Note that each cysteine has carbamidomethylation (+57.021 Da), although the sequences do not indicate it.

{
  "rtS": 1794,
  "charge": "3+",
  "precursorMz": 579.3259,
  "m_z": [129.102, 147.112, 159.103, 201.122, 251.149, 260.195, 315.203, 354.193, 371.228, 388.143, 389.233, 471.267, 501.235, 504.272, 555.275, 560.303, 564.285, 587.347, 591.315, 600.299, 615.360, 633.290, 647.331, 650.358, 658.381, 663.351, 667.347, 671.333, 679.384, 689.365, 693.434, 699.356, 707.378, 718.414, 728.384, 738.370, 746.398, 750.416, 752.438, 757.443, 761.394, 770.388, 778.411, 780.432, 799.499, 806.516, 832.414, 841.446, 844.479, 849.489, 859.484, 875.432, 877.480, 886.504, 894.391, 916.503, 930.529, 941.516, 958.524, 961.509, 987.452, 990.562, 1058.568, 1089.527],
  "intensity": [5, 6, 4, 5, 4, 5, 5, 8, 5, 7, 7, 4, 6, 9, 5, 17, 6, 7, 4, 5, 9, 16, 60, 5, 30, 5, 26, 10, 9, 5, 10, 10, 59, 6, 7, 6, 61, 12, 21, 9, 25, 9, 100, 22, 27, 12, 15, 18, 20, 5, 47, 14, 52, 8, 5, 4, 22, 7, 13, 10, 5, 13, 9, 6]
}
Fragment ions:
147.11,y1 +K
260.20,y2 +L
389.23,y3 +E
560.30,y5 +GN
647.33,y6 +S
746.40,y7 +V
859.48,y8 +L
251.15,b2 +HL
650.36,b7
707.38,b8 +G
354.19,b8^2+
778.41,b9 +A
877.48,b10 +V
990.56,b11 +L
129.10,y1-H2O
371.23,y3-H2O
728.38,y7-H2O
941.52,y9-NH3
471.27,y9-NH3^2+
689.37,b8-H2O
679.38,a8
750.42,a9
849.49,a10
201.12,SL internal
388.14,SGNE internal
Candidates:
1) HLASLGAGAVLVSGNELK	99%
PTMs: none; Chemical formula: C76H130N22O24; Monoisotopic mass: 1734.9628 Da; Precursor error: -4.0 ppm; Backbone bonds with an ion: 11 of 17; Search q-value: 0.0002; Protein: diaminopimelate decarboxylase (PPAR00522_LOCUS563, A0A7S0UMD3); Protein positions: 122-139; Precursor neutral mass: 1734.956 Da; Residues whose order the peaks leave open: H1-L2, A3-A7, G14-N15
Likely also present: VVGQHAAVQSVAEAVLR [z=3] - y5 587.35, y6 658.38, b7 663.35, y8 844.48

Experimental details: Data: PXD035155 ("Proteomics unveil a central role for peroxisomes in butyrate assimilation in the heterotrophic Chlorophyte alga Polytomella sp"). The sample derives from Polytomella sp. SAG 198.80. Sample details: strain: SAG 198.80; material: cells; medium: HAP medium with acetate (1 gC/L); time: exponential growth phase. Protease: trypsin. The peptides were measured on Q Exactive HF.